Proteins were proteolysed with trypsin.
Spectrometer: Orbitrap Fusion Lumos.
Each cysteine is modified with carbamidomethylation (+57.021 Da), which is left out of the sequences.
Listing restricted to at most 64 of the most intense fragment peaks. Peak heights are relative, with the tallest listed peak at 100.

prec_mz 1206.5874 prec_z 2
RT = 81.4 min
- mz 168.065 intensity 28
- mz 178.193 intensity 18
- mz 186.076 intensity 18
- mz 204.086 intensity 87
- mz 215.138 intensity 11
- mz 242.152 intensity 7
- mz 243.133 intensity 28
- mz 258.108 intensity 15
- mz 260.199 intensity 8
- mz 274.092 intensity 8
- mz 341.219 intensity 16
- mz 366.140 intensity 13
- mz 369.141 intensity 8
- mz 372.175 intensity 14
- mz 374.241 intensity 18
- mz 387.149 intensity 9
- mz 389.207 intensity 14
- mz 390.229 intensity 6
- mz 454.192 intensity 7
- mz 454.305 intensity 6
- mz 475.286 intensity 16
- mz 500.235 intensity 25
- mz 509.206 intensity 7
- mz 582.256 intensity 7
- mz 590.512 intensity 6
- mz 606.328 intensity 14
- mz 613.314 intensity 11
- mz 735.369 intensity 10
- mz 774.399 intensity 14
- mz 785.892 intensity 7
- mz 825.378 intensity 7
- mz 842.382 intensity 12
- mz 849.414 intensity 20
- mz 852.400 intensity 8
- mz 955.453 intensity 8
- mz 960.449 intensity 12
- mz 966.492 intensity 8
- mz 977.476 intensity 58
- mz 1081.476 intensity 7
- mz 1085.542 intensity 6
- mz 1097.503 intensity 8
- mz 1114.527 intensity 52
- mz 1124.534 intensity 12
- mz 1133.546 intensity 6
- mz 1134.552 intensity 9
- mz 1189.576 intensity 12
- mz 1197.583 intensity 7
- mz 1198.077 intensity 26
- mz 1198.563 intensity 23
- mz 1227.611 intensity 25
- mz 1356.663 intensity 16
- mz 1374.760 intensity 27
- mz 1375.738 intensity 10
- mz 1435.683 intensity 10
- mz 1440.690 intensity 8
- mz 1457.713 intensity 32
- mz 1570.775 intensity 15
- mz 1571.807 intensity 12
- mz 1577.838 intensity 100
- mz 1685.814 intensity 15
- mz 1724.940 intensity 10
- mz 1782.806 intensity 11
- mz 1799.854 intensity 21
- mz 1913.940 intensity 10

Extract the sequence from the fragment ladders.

Precursor at m/z 1206.5874 and 2+, hence neutral mass 2411.160 Da.

From the C-terminus, the y series, with water plus one proton (19.018) as its origin:
y2 260.199: +241.181 = a gap that could be K + L/I
y3 374.241: +114.042 = N
y4 475.286: +101.045 = T
y5 606.328: +131.042 = M
y6 735.369: +129.041 = E
y7 849.414: +114.045 = N
y8 977.476: +128.062 = Q
y9 1114.527: +137.051 = H
y10 1227.611: +113.084 = L/I
y11 1356.663: +129.052 = E
y12 1457.713: +101.050 = T
y14 1685.814: +228.101 = a gap that could be D + L/I, or E + V, or M + P, or N + N
y15 1799.854: +114.040 = N
Step from the last y ion to MH+: 612.31 = a gap that this step does not resolve

From a start of one proton (1.007), the b ions read from the N-terminal end:
b2 243.133: +242.126 = a gap that could be E + L/I, or K + N
b3 372.175: +129.042 = E
b4 500.235: +128.060 = Q
b5 613.314: +113.079 = L/I
b7 842.382: +229.068 = a gap that could be D + N
b? 1435.683: +593.301 = a gap that this step does not resolve

Joining the ladders at b 842.382 and y 1685.814: 115.02 = D
Joining the ladders at b 842.382 and y 1457.713: 113.08 = L/I

These steps get as far as [242.126 Da]EQLNDLTELHQNEMTN[241.181 Da], leaving the gaps open. Any L could be I.

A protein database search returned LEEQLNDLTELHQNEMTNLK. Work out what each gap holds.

LE weighs 242.127, for the gap of 242.126.
LK weighs 241.179, for the gap of 241.181.
Peptide mass: 2411.164 Da (calculated).

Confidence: 99%
Assignments:
m/z 977.476: y8
m/z 1114.527: y9
m/z 1457.713: y12
m/z 243.133: b2
m/z 1198.077: parent-NH3++
m/z 500.235: b4
m/z 1227.611: y10
m/z 1799.854: y15
m/z 849.414: y7
m/z 374.241: y3
m/z 1356.663: y11
m/z 475.286: y4
m/z 258.108: internal EQ
m/z 1570.775: y13
m/z 1685.814: y14
m/z 372.175: b3
m/z 606.328: y5
m/z 842.382: b7
m/z 1124.534: b19-H2O++
m/z 960.449: y8-NH3
m/z 215.138: a2
m/z 1782.806: y15-NH3
m/z 613.314: b5
m/z 735.369: y6
m/z 1435.683: b12
m/z 387.149: internal EEQ
m/z 260.199: y2
m/z 369.141: internal EEQ-H2O
m/z 1097.503: y9-NH3
m/z 1440.690: y12-NH3
m/z 1197.583: parent-H2O++
m/z 785.892: y13++
m/z 509.206: internal HQNE
m/z 825.378: b7-NH3
m/z 1133.546: b19++
m/z 1085.542: y18++